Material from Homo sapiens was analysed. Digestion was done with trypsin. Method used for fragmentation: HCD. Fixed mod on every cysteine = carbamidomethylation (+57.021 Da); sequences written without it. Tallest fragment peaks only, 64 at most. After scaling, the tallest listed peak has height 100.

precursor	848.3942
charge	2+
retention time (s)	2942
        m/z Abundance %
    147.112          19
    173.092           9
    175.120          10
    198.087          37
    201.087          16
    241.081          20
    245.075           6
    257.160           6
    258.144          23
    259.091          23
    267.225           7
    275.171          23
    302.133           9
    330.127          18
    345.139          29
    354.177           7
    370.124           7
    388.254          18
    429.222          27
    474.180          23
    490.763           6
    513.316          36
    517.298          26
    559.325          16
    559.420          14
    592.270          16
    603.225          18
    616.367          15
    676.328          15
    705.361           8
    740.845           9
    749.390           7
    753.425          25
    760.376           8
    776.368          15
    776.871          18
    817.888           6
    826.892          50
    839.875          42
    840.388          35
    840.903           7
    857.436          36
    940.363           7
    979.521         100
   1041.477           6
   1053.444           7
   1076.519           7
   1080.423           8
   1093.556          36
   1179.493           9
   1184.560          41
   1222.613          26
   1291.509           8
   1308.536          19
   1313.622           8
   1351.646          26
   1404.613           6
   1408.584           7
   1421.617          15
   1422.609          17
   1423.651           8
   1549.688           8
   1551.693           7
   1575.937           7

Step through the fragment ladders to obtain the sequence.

Precursor: m/z 848.3942; charge: 2+; neutral mass: 1694.774 Da.

y fragments, read from the C-terminus, starting with one water and one proton (19.018):
y1 147.112: +128.094 = K
y2 275.171: +128.059 = Q
y3 388.254: +113.083 = L/I
y4 517.298: +129.044 = E
y5 616.367: +99.069 = V
y6 753.425: +137.058 = H
y8 979.521: +226.096 = a gap, perhaps E + P
y9 1093.556: +114.035 = N
y10 1222.613: +129.057 = E
y11 1351.646: +129.033 = E
Intact peptide (MH+) less the final y ion: 344.14 = a gap, not read here

b series, read from the N-terminus, starting from a proton (1.007):
b? 345.139: +344.132 = a gap, not read here
b? 474.180: +129.041 = E
b? 603.225: +129.045 = E
b? 1080.423: +477.198 = a gap, not read here
b? 1179.493: +99.070 = V
b? 1308.536: +129.043 = E
b? 1421.617: +113.081 = L/I
b? 1549.688: +128.071 = Q
Step from the final b ion to the whole peptide (MH+ - H2O): 128.08 = K

From these steps alone: [344.132 Da]EEN[226.096 Da]HVELQK. L stands for leucine or isoleucine, which have the same mass.

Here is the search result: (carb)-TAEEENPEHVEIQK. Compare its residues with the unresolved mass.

- (carb)-TAE: calculated 344.133, observed 344.132
- PE: calculated 226.095, observed 226.096
The peptide's calculated mass is 1694.775 Da.

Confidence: high
Ion assignments: 979.52 (y8+) | 839.88 (precursor-NH3++) | 198.09 (b2-H2O+) | 1093.56 (y9+) | 345.14 (b3+) | 1351.65 (y11+) | 1222.61 (y10+) | 517.30 (y4+) | 753.43 (y6+) | 259.09 (internal-EE) | 258.14 (y2-NH3+) | 275.17 (y2+) | 474.18 (b4+) | 241.08 (internal-EE-H2O) | 1308.54 (b11+) | 147.11 (y1+) | 603.23 (b5+) | 776.87 (y13++ iso1) | 388.25 (y3+) | 330.13 (internal-AEE) | 1422.61 (b12+ iso1) | 592.27 (internal-PEHVE) | 201.09 (internal-AE) | 1421.62 (b12+) | 616.37 (y5+) | 676.33 (y11++) | 776.37 (y13++) | 1179.49 (b10+) | 173.09 (internal-AE-CO) | 740.85 (y12++) | 1549.69 (b13+) | 1291.51 (b11-NH3+) | 1080.42 (b9+) | 705.36 (internal-PEHVEI) | 257.16 (y2-H2O+)